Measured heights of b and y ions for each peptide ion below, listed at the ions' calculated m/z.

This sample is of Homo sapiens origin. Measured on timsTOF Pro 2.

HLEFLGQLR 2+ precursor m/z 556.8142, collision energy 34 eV
{380.193, 0.588} <b3>
{416.262, 0.529} <y3>
{473.283, 0.397} <y4>
{640.345, 0.346} <b5>
{697.367, 0.588} <b6>
{733.436, 0.507} <y6>
{825.425, 0.441} <b7>
{862.478, 0.853} <y7>
{938.509, 0.272} <b8>
{975.562, 1.000} <y8>

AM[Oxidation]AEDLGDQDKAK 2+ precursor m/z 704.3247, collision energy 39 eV
{290.117, 0.899} <b3>
{534.186, 0.485} <b5>
{589.330, 0.535} <y5>
{704.292, 0.495} <b7>
{704.357, 0.919} <y6>
{761.379, 0.687} <y7>
{874.463, 0.424} <y8>
{989.490, 0.657} <y9>
{1118.532, 0.818} <y10>
{1189.570, 1.000} <y11>

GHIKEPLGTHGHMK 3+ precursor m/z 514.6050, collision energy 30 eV
{195.088, 0.937} <b2>
{472.234, 0.636} <y4>
{564.301, 0.436} <b11++>
{565.309, 0.727} <b5>
{609.293, 0.109} <y5>
{617.822, 1.000} <y11++>
{662.362, 0.082} <b6>
{674.364, 0.809} <y12++>
{710.340, 0.600} <y6>
{767.362, 0.618} <y7>
{832.468, 0.318} <b8>
{880.446, 0.300} <y8>
{977.499, 0.082} <y9>
{1127.596, 0.473} <b11>

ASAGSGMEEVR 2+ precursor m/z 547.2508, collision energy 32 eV
{403.230, 0.542} <y3>
{532.273, 0.500} <y4>
{663.313, 0.944} <y5>
{720.334, 0.847} <y6>
{807.367, 0.917} <y7>
{864.388, 0.708} <y8>
{935.425, 1.000} <y9>

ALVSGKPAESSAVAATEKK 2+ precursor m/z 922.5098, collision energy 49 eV
{371.229, 0.696} <b4>
{428.250, 0.722} <b5>
{556.345, 0.835} <b6>
{653.398, 0.127} <b7>
{1027.542, 0.114} <b11>
{1120.584, 0.671} <y11>
{1191.622, 1.000} <y12>
{1288.674, 0.354} <y13>
{1416.769, 0.456} <y14>
{1560.823, 0.785} <y16>

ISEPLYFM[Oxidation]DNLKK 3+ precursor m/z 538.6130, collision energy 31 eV
{382.702, 0.827} <y6++>
{427.219, 0.526} <b4>
{456.236, 0.763} <y7++>
{502.335, 0.500} <y4>
{540.303, 0.667} <b5>
{594.310, 0.808} <y9++>
{617.362, 0.385} <y5>
{642.836, 1.000} <y10++>
{750.874, 0.564} <y12++>
{764.397, 0.385} <y6>
{911.466, 0.192} <y7>
{1074.529, 0.256} <y8>
{1187.613, 0.289} <y9>

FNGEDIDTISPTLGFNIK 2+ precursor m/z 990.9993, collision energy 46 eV
{262.119, 0.594} <b2>
{448.183, 0.654} <b4>
{563.210, 0.331} <b5>
{578.330, 0.203} <y5>
{676.294, 0.526} <b6>
{691.414, 0.466} <y6>
{791.321, 0.481} <b7>
{792.461, 0.248} <y7>
{889.514, 0.714} <y8>
{892.368, 0.571} <b8>
{976.546, 1.000} <y9>
{1005.452, 0.068} <b9>
{1089.630, 0.617} <y10>
{1092.484, 0.376} <b10>
{1189.537, 0.286} <b11>
{1190.678, 0.932} <y11>
{1305.705, 0.496} <y12>
{1418.789, 0.135} <y13>
{1533.816, 0.414} <y14>
{1607.759, 0.180} <b15>

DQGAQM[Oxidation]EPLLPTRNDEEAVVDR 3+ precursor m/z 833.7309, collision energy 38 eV
{244.093, 0.986} <b2>
{301.114, 0.230} <b3>
{372.151, 0.266} <b4>
{389.214, 0.320} <y3>
{488.283, 0.212} <y4>
{500.210, 0.334} <b5>
{559.320, 0.144} <y5>
{647.245, 0.076} <b6>
{652.315, 0.270} <y11++>
{688.362, 0.270} <y6>
{700.842, 1.000} <y12++>
{727.359, 0.425} <b13++>
{757.384, 0.561} <y13++>
{776.288, 0.320} <b7>
{813.926, 0.378} <y14++>
{817.405, 0.245} <y7>
{841.894, 0.353} <b15++>
{862.452, 0.471} <y15++>
{926.974, 0.511} <y16++>
{970.936, 0.187} <b17++>
{986.425, 0.223} <b9>
{1000.491, 0.317} <y17++>
{1046.475, 0.130} <y9>
{1055.989, 0.349} <b19++>
{1064.521, 0.288} <y18++>
{1099.509, 0.349} <b10>
{1100.039, 0.223} <y19++>
{1128.550, 0.334} <y20++>
{1192.579, 0.201} <y21++>

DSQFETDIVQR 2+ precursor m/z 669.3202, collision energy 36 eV
{402.246, 0.773} <y3>
{515.330, 0.679} <y4>
{607.236, 0.349} <b5>
{630.357, 0.481} <y5>
{731.405, 1.000} <y6>
{823.310, 0.472} <b7>
{860.447, 0.688} <y7>
{1007.516, 0.821} <y8>
{1163.521, 0.773} <b10>

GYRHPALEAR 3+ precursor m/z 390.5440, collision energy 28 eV
{246.156, 0.340} <y2>
{375.199, 1.000} <y3>
{377.193, 0.873} <b3>
{488.283, 0.489} <y4>
{514.252, 0.936} <b4>
{559.320, 0.585} <y5>
{656.373, 0.809} <y6>
{793.432, 0.458} <y7>